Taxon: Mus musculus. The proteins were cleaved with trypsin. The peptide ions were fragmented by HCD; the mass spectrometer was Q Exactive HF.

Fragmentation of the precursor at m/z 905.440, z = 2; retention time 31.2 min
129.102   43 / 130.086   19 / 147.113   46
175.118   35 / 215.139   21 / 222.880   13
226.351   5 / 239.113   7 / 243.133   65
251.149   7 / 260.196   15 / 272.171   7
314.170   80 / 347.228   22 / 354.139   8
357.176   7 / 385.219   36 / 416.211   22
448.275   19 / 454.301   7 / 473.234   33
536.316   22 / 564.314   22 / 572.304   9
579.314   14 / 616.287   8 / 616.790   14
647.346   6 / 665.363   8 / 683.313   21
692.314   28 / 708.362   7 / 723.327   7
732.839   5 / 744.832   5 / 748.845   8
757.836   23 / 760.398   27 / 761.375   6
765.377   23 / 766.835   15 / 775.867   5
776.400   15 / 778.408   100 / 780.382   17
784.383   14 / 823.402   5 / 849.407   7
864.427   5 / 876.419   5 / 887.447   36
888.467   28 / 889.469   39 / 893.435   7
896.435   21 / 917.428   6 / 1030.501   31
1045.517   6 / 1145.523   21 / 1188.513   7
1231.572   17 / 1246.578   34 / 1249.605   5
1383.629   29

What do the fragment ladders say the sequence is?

The precursor sits at m/z 905.440 with charge 2+, so the neutral mass is 1808.865 Da.

y ladder, read from the C-terminal end, beginning with water plus a proton (19.018):
y1 147.113: +128.095 = K
y2 260.196: +113.083 = L/I
y3 347.228: +87.032 = S
y4 448.275: +101.047 = T
y5 579.314: +131.039 = M
y6 708.362: +129.048 = E
y7 765.377: +57.015 = G
y8 893.435: +128.058 = Q
y9 1030.501: +137.066 = H
y10 1145.523: +115.022 = D
y11 1246.578: +101.055 = T
y12 1383.629: +137.051 = H
Difference between MH+ and the last y ion: 426.24 = a gap that this step does not resolve

Here is the b series, read from the N-terminus and starting from a proton (1.007):
b2 243.133: +242.126 = maybe E + L/I, or K + N; order not shown
b3 314.170: +71.037 = A
b5 564.314: +250.144 = maybe H + L/I; order not shown
b6 665.363: +101.049 = T
b7 780.382: +115.019 = D
b9 1045.517: +265.135 = maybe H + K, or H + Q; order not shown
b11 1231.572: +186.055 = maybe A + D, or E + G; order not shown

b 314.170 plus y 1383.629 differs from the neutral mass plus two protons by 113.08 = L/I

From these steps alone: [gap 242.126]ALHTDHQGEMTSLK. L stands for leucine or isoleucine, which have the same mass.

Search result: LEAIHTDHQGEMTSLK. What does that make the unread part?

The gap of 242.126 is LE, calculated 242.127.
Total: 1808.873 Da calculated, 1808.865 Da from the precursor.

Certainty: firm
Fragment assignments: y1 147.113, y2 260.196, y3 347.228, y4 448.275, y5 579.314, y6 708.362, y7 765.377, y8 893.435, y9 1030.501, y10 1145.523, y11 1246.578, y12 1383.629, y12(2+) 692.314, y14(2+) 784.383, b2 243.133, b3 314.170, b5 564.314, b6 665.363, b7 780.382, b9 1045.517, b11 1231.572, b11(2+) 616.287, y1-18 129.102, y1-17 130.086, y8-17 876.419, y12-18(2+) 683.313, y14-17(2+) 775.867, b6-18 647.346, b13-18(2+) 723.327, b14-18(2+) 766.835, a2 215.139, a5 536.316, precursor-18(2+) 896.435, int. HT 239.113, int. IH 251.149, int. HTD 354.139